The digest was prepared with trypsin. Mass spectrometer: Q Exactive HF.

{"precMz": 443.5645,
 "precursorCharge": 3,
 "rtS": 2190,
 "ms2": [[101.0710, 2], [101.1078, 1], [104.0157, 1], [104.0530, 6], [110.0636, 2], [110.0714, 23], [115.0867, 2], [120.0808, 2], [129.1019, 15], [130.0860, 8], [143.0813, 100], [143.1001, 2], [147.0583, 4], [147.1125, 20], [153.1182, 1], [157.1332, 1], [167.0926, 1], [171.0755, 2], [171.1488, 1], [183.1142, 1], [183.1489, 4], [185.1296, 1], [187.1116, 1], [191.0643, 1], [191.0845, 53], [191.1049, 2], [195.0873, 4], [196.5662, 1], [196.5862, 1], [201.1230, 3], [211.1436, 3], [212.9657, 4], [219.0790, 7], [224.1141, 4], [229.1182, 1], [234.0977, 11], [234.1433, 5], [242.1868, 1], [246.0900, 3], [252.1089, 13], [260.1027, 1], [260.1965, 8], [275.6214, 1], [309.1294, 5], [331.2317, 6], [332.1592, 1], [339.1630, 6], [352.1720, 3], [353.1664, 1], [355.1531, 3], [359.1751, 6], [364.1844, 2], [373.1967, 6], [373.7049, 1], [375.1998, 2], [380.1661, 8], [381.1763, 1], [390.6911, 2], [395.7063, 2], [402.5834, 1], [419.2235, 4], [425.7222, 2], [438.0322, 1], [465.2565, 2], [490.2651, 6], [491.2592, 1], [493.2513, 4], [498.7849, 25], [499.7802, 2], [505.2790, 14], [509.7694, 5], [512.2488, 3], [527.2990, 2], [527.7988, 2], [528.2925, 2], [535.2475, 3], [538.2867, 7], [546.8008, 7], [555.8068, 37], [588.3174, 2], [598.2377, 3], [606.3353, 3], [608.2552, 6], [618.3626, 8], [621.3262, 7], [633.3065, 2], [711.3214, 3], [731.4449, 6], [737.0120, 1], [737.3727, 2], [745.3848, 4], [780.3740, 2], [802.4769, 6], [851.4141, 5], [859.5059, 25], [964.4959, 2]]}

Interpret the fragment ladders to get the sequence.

Since the precursor at m/z 443.5645 has charge 3+, its neutral mass is 1327.672 Da.

Take water plus a proton (19.018) as the start and read the y series from the C-terminus:
y1 147.1125: +128.0947 = K
y2 260.1965: +113.0840 = L/I
y3 331.2317: +71.0352 = A
y4 505.2790: +174.0473 = C(+71.04)
y5 618.3626: +113.0836 = L/I
y6 731.4449: +113.0823 = L/I
y7 802.4769: +71.0320 = A
y8 859.5059: +57.0290 = G
Last y ion to whole peptide (MH+): 469.17 = a gap (residues unknown)

Series: b; read from: N-terminus; start: a proton (1.007):
b2 219.0790: +218.0717 = a mass that would fit A + M(+15.99), or M + S
b(n) 598.2377: +379.1587 = a gap (residues unknown)
b(n) 711.3214: +113.0837 = L/I

The complement of y 859.5059 lies 251.10 from b 219.0790: a mass that would fit H + N

Result: (218.0717 Da)(251.10 Da)GALLC[+71.0371]ALK, incomplete where a mass is shown. L stands for leucine or isoleucine, which have the same mass.

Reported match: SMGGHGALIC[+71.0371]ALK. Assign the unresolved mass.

- SM: calculated 218.073, observed 218.0717
- GGH: calculated 251.102, observed 251.10
The whole peptide comes to 1327.674 Da, against 1327.672 measured.

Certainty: 99%
Labelled peaks: 101.11 -> Imm-K, 104.05 -> Imm-M, 110.07 -> Imm-H, 129.10 -> y1-18, 130.09 -> y1-17, 147.11 -> y1, 157.13 -> internal-AL-28, 167.09 -> internal-GH-28, 185.13 -> internal-AL, 191.08 -> a2, 195.09 -> internal-GH, 219.08 -> b2, 242.19 -> y2-18, 246.09 -> internal-C[+71.0371]A, 252.11 -> internal-GGH, 260.20 -> y2, 309.13 -> internal-GGHG, 331.23 -> y3, 359.18 -> internal-IC[+71.0371]A, 498.78 -> y9(2+), 505.28 -> y4, 527.30 -> y10(2+), 527.80 -> y10(2+) M+1, 535.25 -> b11(2+), 555.81 -> y11(2+), 598.24 -> b7, 618.36 -> y5, 621.33 -> y12(2+), 711.32 -> b8, 731.44 -> y6, 802.48 -> y7, 859.51 -> y8